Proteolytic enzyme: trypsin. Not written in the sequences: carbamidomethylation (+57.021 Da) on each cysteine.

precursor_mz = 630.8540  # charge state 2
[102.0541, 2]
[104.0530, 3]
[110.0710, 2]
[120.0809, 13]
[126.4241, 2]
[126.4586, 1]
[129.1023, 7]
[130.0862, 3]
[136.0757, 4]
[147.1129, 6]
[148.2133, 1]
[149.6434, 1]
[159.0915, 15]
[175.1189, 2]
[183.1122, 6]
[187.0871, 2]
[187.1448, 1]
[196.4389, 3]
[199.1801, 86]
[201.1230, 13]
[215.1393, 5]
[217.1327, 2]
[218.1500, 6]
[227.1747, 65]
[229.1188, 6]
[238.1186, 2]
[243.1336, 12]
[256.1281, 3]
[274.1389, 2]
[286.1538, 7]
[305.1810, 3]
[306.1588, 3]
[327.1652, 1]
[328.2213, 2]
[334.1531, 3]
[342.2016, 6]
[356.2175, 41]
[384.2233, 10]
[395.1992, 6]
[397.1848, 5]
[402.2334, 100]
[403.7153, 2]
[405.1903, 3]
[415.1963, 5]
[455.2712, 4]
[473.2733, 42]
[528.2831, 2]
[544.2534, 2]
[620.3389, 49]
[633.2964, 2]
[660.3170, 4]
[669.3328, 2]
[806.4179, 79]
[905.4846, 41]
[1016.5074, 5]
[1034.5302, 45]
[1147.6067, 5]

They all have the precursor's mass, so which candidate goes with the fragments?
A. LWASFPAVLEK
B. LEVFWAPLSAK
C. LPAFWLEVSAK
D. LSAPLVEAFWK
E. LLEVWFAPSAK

Option E, LLEVWFAPSAK. Totals of matched b and y ions: 3 for A, 6 for B, 4 for C, 3 for D and 13 for E.

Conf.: very high
Explained peaks: y4+ = 402.23, a2+ = 199.18, y7+ = 806.42, b2+ = 227.17, y6+ = 620.34, y9+ = 1034.53, y5+ = 473.27, y8+ = 905.48, b3+ = 356.22, W immonium = 159.09, y2-NH3+ = 201.12, F immonium = 120.08, int(LE) = 243.13, y4-H2O+ = 384.22, int(VW) = 286.15, y1-H2O+ = 129.10, y2+ = 218.15, int(EV) = 229.12, y1+ = 147.11, y7-NH3++ = 395.20, int(LEV) = 342.20, int(EVW) = 415.20, y10+ = 1147.61, int(EVW-H2O) = 397.18, y9-H2O+ = 1016.51, int(LE-CO) = 215.14, int(WFA) = 405.19, y3+ = 305.18, int(WF) = 334.15, int(APS) = 256.13, int(WF-CO) = 306.16, y1-NH3+ = 130.09, int(APS-H2O) = 238.12, E immonium = 102.05, a3+ = 328.22, y7++ = 403.72, int(LEVW) = 528.28, int(APSA) = 327.17